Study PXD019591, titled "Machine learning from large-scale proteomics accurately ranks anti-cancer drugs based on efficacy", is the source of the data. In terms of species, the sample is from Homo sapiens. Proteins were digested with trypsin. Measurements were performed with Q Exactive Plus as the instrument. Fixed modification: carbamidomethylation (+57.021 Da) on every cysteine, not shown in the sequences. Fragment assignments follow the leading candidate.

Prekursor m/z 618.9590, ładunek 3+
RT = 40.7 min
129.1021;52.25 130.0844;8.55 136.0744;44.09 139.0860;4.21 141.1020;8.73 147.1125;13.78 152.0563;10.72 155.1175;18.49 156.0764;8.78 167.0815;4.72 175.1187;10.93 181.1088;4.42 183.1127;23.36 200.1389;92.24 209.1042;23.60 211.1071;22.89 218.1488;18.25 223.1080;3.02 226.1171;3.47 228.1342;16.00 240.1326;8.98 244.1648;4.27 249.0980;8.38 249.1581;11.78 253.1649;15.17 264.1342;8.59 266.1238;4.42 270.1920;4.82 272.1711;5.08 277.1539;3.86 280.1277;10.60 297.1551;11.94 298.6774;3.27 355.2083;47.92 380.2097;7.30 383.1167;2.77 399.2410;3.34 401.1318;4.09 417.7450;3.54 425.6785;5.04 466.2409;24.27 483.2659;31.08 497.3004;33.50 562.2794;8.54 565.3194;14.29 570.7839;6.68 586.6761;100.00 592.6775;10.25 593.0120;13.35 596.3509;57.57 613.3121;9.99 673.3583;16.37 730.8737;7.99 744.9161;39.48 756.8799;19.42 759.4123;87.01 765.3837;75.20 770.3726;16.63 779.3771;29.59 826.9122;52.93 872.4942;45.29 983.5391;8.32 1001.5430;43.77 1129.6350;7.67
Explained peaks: 129.1021 (y1-H2O), 130.0844 (y1-NH3), 136.0744 (imm. Y), 147.1125 (y1), 181.1088 (internal-HA-CO), 200.1389 (a2), 209.1042 (internal-HA), 211.1071 (b2-NH3), 218.1488 (y2), 228.1342 (b2), 249.1581 (internal-LY-CO), 266.1238 (internal-QH), 277.1539 (internal-LY), 297.1551 (b3-H3PO4), 298.6774 (y5^2+), 355.2083 (y3), 380.2097 (y6^2+), 466.2409 (y4-NH3), 483.2659 (y4), 565.3194 (y9^2+), 596.3509 (y5), 673.3583 (y11^2+), 730.8737 (y12^2+), 759.4123 (y6), 765.3837 (y13-H3PO4^2+), 770.3726 (b13-H3PO4^2+), 872.4942 (y7), 1001.5430 (y8), 1129.6350 (y9)
First choice: NLS(+79.97)DSEKELYIQHAK
Confidence: secure
Modified residues: phosphorylation on S3; Precursor mass error: -0.5 ppm; Intensity explained: 61%; Bond coverage: 12 of 14; From protein: Transcription factor A, mitochondrial (TFAM, Q00059); Protein positions: 191-205; Measured neutral mass: 1853.855 Da; Order not fixed by the main ion series: N1-L2, S5-E6